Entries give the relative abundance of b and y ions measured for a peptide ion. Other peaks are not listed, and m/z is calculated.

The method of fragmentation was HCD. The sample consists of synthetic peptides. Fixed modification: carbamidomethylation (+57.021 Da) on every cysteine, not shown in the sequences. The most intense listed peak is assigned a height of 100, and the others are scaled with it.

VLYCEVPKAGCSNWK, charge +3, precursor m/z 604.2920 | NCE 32
147.1128:12 y1
213.1598:36 b2
333.1921:10 y2
376.2231:2 b3
447.2350:3 y3
475.7293:5 y8++
524.2557:49 y9++
534.2671:5 y4
573.7899:14 y10++
638.3112:12 y11++
665.2963:3 b5
694.2977:3 y5
718.3265:51 y12++
751.3192:16 y6
799.8582:87 y13++
822.3563:24 y7
856.4001:22 y14++
950.4512:7 y8
1047.5040:100 y9
1146.5724:8 y10
1275.6150:7 y11
1435.6456:2 y12

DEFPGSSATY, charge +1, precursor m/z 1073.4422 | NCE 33
182.0812:2 y1
245.0768:46 b2
283.1288:16 y2
392.1452:13 b3
489.1980:3 b4
546.2195:3 b5
585.2515:2 y6
633.2515:3 b6
682.3043:100 y7
720.2835:3 b7
791.3206:2 b8
829.3727:10 y8
892.3683:1 b9

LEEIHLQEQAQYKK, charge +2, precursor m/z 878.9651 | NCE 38
147.1128:15 y1
243.1339:100 b2
275.2078:31 y2
372.1765:76 b3
438.2711:24 y3
485.2606:9 b4
560.7853:6 b9++
566.3297:10 y4
622.3195:53 b5
636.8384:16 y10++
637.3668:21 y5
735.4036:33 b6
765.4254:11 y6
863.4622:20 b7
894.4680:19 y7
992.5048:18 b8
1022.5266:29 y8
1120.5634:16 b9
1135.6106:34 y9
1191.6005:13 b10
1272.6696:30 y10
1319.6591:11 b11

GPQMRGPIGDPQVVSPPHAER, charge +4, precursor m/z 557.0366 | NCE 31
155.0815:26 b2
175.1190:25 y1
256.6324:5 y4++
283.1401:11 b3
305.1588:11 y5++
353.6852:77 y6++
362.6816:6 b7++
375.1987:9 y3
397.2012:46 y7++
406.2193:100 y11+++
419.2236:11 b8++
446.7354:14 y8++
496.2696:22 y9++
501.2634:9 y14+++
505.2478:28 b10++
512.2576:9 y4
553.7742:8 b11++
560.2989:10 y10++
570.2817:15 b5
608.8253:35 y11++
609.3104:58 y5
617.8035:33 b12++
627.3032:10 b6
666.3387:19 y12++
667.3377:28 b13++
706.3631:66 y6
793.3951:69 y7
828.4286:10 y16++
837.4399:14 b8
892.4636:41 y8
894.4614:14 b9
991.5320:15 y9
1009.4884:66 b10

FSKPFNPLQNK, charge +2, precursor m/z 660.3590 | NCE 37
147.1128:14 y1
235.1077:9 b2
261.1557:33 y2
361.1870:3 b6++
363.2027:4 b3
389.2143:19 y3
409.7134:3 b7++
460.2554:4 b4
466.2554:1 b8++
479.2613:11 y8++
502.2984:9 y4
543.3087:9 y9++
586.8248:2 y10++
599.3511:100 y5
607.3239:3 b5
713.3940:26 y6
721.3668:14 b6
818.4196:1 b7
860.4625:13 y7
931.5036:3 b8
957.5153:69 y8
1085.6102:3 y9
1172.6422:1 y10

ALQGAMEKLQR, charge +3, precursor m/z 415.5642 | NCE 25
175.1190:7 y1
185.1284:25 b2
272.6819:2 y4++
303.1775:5 y2
313.1870:4 b3
370.2085:1 b4
402.7234:10 y6++
416.2616:51 y3
438.2420:9 y7++
466.7527:80 y8++
530.7820:100 y9++
544.3566:12 y4
587.3240:14 y10++
804.4396:5 y6
875.4767:3 y7
932.4982:3 y8

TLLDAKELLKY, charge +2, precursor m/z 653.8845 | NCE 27
182.0812:7 y1
215.1390:100 b2
310.1761:48 y2
328.2231:12 b3
397.2445:1 y6++
423.2602:8 y3
432.7631:4 y7++
442.7580:1 b8++
443.2500:10 b4
490.2766:6 y8++
499.3000:1 b9++
514.2871:6 b5
536.3442:5 y4
546.8186:68 y9++
563.3475:11 b10++
603.3607:16 y10++
642.3821:5 b6
665.3868:7 y5
771.4247:7 b7
793.4818:7 y6
864.5189:13 y7
884.5088:15 b8
979.5459:30 y8
997.5928:33 b9
1092.6299:40 y9
1125.6877:1 b10
1205.7140:1 y10

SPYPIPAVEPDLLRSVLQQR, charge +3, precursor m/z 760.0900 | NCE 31
175.1190:4 y1
185.0921:15 b2
348.1554:12 b3
445.2082:7 b4
556.8486:6 y9++
558.2922:7 b5
662.8884:10 y11++
727.4097:4 y12++
730.4206:1 y6
776.9439:7 y13++
812.4625:6 y14++
860.9888:100 y15++
917.5309:8 y16++
966.0573:68 y17++
1047.5890:11 y18++

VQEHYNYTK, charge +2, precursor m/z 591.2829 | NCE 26
147.1128:28 y1
228.1343:52 b2
248.1605:18 y2
357.1768:16 b3
411.2238:8 y3
413.1981:8 y6++
467.7063:5 b7++
477.7194:15 y7++
494.2358:13 b4
518.2302:4 b8++
525.2667:13 y4
541.7487:45 y8++
657.2991:10 b5
688.3301:33 y5
771.3420:15 b6
825.3890:44 y6
934.4053:20 b7
954.4316:100 y7
1035.4530:15 b8
1082.4901:5 y8